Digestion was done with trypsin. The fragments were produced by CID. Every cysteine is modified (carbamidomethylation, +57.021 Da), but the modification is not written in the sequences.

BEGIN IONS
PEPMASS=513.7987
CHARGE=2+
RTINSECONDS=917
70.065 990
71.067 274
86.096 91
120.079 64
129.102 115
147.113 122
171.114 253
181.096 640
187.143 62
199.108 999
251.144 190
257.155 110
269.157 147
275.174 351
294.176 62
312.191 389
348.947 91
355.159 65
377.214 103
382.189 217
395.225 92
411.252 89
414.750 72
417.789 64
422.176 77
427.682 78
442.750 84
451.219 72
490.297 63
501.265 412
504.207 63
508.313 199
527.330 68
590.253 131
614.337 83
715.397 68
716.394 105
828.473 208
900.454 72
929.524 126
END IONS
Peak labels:
147.113  y1
275.174  y2
501.265  y4
715.397  y6
828.473  y7
414.750  y7(2+)
929.524  y8
199.108  b2
312.191  b3
129.102  y1-H2O
181.096  b2-H2O
395.225  b4-H2O
508.313  b5-H2O
171.114  a2
355.159  int(PEQ)
70.065  imm. P
86.096  imm. L/I
Sequences that fit:
* PTITIPEQK (90%)
PTMs: none | Elemental formula: C46H79N11O15 | Calculated monoisotopic mass: 1025.5757 Da | Precursor error: +6.9 ppm | Matched intensity: 69% | Backbone bonds with an ion: 6 of 8 | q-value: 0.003 | Precursor neutral mass: 1025.583 Da